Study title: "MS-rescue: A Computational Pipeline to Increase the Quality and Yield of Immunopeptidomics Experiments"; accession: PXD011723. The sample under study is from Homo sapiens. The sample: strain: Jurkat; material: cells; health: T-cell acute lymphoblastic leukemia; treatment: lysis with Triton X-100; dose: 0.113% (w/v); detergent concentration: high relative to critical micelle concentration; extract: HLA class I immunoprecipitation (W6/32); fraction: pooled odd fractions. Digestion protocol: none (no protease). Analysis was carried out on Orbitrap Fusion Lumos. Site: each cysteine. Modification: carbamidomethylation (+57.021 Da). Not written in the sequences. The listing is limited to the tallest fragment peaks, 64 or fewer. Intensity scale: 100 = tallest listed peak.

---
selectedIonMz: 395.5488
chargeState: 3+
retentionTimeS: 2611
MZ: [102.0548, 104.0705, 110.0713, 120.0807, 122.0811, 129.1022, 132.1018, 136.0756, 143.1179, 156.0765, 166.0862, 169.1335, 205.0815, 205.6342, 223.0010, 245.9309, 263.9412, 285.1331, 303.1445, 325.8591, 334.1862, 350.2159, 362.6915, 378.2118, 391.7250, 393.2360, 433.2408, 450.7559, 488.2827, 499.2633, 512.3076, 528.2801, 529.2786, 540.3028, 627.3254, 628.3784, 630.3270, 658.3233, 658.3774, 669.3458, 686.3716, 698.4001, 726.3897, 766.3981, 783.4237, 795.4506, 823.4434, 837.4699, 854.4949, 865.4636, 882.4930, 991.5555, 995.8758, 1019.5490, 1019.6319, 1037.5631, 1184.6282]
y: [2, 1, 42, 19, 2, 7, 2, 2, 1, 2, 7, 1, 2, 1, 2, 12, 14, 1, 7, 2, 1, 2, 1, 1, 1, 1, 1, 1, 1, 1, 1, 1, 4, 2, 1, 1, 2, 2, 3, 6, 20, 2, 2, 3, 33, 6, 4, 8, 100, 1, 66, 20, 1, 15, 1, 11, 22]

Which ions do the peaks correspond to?
166.0862 → y1
303.1445 → y2
499.2633 → y4
205.6342 → b3^2
686.3716 → b5
783.4237 → b6
882.4930 → b7
1019.5490 → b8
285.1331 → y2-H2O
393.2360 → b3-NH3
540.3028 → b4-NH3
669.3458 → b5-NH3
766.3981 → b6-NH3
865.4636 → b7-NH3
433.2408 → b7-NH3^2
658.3774 → a5
854.4949 → a7
991.5555 → a8
1184.6282 → parent
334.1862 → internal PVH
627.3254 → internal PRFEP
726.3897 → internal PRFEPV
102.0548 → immonium E
110.0713 → immonium H
120.0807 → immonium F

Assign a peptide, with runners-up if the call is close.
RPRFEPVHF (confidence 99%)

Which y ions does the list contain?
y1, y2 and y4.